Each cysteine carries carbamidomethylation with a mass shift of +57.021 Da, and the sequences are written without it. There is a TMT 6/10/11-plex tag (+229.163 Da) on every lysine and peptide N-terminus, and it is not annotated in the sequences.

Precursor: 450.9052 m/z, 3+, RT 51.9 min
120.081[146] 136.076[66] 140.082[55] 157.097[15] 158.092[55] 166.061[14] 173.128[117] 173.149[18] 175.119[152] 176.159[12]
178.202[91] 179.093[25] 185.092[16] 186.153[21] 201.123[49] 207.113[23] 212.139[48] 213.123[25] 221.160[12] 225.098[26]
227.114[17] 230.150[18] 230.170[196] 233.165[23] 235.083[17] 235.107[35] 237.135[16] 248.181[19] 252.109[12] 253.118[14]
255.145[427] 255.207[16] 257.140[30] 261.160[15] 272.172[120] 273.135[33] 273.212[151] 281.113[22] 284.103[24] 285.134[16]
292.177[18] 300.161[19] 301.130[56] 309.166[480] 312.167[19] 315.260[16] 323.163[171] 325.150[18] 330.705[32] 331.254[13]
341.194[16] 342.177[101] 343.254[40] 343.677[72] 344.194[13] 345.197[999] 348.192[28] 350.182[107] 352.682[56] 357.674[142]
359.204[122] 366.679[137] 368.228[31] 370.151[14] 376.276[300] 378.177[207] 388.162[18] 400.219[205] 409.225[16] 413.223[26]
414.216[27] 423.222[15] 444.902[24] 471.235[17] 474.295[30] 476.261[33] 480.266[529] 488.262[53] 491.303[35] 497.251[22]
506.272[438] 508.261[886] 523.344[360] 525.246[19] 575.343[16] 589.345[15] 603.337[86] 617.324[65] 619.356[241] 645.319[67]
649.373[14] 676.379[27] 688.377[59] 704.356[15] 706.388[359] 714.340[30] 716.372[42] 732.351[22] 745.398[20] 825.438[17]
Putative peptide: DYHSLFSPR (0.99)
Modified residues: only the fixed ones | Mass error: +0.5 ppm | Share of listed intensity explained: 67% | Bonds covered: 8 of 8 | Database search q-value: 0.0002 | Protein match: Paxillin (Pxn, Q8VI36) | Protein's organism: Mus musculus
Ions assigned: 175.119 y1, 272.172 y2, 359.204 y3, 506.272 y4, 619.356 y5, 706.388 y6, 345.197 b1, 508.261 b2, 645.319 b3, 323.163 b3++, 732.351 b4, 366.679 b4++, 423.222 b5++, 158.092 y1-NH3, 255.145 y2-NH3, 341.194 y3-H2O, 342.177 y3-NH3, 488.262 y4-H2O, 688.377 y6-H2O, 825.438 y7-H2O, 413.223 y7-H2O++, 714.340 b4-H2O, 357.674 b4-H2O++, 414.216 b5-H2O++, 480.266 a2, 617.324 a3, 704.356 a4, 444.902 parent-H2O+++, 157.097 internal SP-CO, 173.128 internal SL-CO, 185.092 internal SP, 201.123 internal SL, 207.113 internal FS-CO, 225.098 internal HS, 233.165 internal LF-CO, 235.107 internal FS, 261.160 internal LF, 273.135 internal YH-CO, 301.130 internal YH, 348.192 internal SLF, 370.151 internal YHS-H2O, 388.162 internal YHS, 120.081 immonium F, 136.076 immonium Y, 230.170 whole tag

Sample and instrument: The material is from Mus musculus. Conditions of this sample: run type: fraction series; material: liver; genotype: Hlcs floxed; time: 24 h fasted; tmt mix: eGFP-injected control and iCre-injected Hlcs liver knockout; fraction: 5. The protein sample was treated with trypsin for digestion. Spectra were recorded on Orbitrap Fusion Lumos using HCD fragmentation.